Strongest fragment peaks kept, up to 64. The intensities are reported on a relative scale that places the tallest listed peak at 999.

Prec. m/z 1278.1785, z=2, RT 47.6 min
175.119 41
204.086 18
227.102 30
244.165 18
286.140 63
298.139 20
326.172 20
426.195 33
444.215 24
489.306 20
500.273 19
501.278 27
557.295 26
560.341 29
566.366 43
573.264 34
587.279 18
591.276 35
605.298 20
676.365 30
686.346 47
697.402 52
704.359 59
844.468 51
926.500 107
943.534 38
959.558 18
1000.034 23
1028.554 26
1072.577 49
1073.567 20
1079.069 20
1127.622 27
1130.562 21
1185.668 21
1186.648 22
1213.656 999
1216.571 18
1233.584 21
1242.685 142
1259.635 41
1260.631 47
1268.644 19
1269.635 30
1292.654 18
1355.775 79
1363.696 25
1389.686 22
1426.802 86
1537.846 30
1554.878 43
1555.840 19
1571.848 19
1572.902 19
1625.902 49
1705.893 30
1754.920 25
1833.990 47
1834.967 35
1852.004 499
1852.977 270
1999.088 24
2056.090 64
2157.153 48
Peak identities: 227.102: int PE; 286.140: b3; 298.139: int PEA; 489.306: y5; 500.273: b5; 557.295: b6; 560.341: y6; 676.365: a7; 686.346: b7-H2O; 697.402: y7; 704.359: b7; 844.468: y8; 926.500: y18++; 943.534: y9; 1000.034: y19++; 1028.554: y20++; 1072.577: y10; 1079.069: y21++; 1185.668: y11; 1242.685: y12; 1355.775: y13; 1426.802: y14; 1537.846: y15-NH3; 1554.878: y15; 1625.902: y16; 1754.920: y17; 1833.990: y18-H2O; 1834.967: y18-NH3; 1852.004: y18; 1999.088: y19; 2056.090: y20; 2157.153: y21
Interpretation: GVEITGFPEAQALGLEVFHAGTALK
Confidence: secure
Other possibilities: -
Chemical formula: C117H183N29O35
Calculated mass: 2554.3431 Da
Error: -0.3 ppm
Matched intensity: 48%
Backbone bonds with an ion: 18 of 24
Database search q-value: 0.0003
From protein: Trifunctional purine biosynthetic protein adenosine-3 (GART, P22102)
Protein positions: 351-375
Taxon: Homo sapiens

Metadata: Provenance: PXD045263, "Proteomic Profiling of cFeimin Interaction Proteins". Species of origin: Homo sapiens. Sample conditions: strain: HSkMC; material: skeletal muscle cells; genotype: overexpression of Flag-tagged cFeimin; treatment: adenoviral infection; bait Flag-cFeimin; time: 48 h differentiation; extract: anti-Flag (DYKDDDK) agarose pull-down; fraction: gel region 75-150 kDa. Proteins were cut into peptides with trypsin. Mass spectrometer Orbitrap Fusion, fragmentation HCD.